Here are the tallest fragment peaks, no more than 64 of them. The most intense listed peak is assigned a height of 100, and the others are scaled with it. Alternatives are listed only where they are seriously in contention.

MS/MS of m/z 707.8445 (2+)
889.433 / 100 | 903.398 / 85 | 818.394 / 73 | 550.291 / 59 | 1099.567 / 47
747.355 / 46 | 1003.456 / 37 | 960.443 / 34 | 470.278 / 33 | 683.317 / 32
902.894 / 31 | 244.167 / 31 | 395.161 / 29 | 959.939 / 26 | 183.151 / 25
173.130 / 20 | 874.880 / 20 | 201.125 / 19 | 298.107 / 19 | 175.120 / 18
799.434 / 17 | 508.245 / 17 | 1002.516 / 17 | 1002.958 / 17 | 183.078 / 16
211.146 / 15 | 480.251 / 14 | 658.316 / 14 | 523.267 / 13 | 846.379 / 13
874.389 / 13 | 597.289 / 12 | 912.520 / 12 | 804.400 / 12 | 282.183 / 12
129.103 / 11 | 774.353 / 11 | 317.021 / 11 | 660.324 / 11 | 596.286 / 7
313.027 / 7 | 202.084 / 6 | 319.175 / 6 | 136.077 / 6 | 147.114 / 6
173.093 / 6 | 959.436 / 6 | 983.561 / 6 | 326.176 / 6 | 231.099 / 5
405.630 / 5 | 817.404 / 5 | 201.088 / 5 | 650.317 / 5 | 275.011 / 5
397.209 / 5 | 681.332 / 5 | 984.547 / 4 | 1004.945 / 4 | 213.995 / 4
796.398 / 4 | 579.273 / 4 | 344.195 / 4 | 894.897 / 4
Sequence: EADPLAASEASQ[+0.9840]PK - 99%
Modified residues: deamidation on Q12
Calculated monoisotopic mass: 1413.6624 Da
Matched intensity: 48%
Backbone bonds with an ion: 9 of 13
Measured neutral mass: 1413.674 Da
Marked peaks: 129.103 (y(1)-H2O) | 147.114 (y(1)) | 173.093 (a(2)) | 183.078 (b(2)-H2O) | 183.151 (int. PL-CO) | 201.088 (b(2)) | 211.146 (int. PL) | 244.167 (y(2)) | 282.183 (int. PLA) | 298.107 (b(3)-H2O) | 395.161 (b(4)-H2O) | 397.209 (int. ADPL) | 508.245 (b(5)-H2O) | 550.291 (y(11)^2) | 597.289 (b(6)) | 650.317 (b(7)-H2O) | 660.324 (y(6)) | 747.355 (y(7)) | 818.394 (y(8)) | 889.433 (y(9)) | 1002.516 (y(10)) | 1099.567 (y(11))

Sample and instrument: The material is from Homo sapiens. Proteolytic enzyme: trypsin. Frag. method: HCD.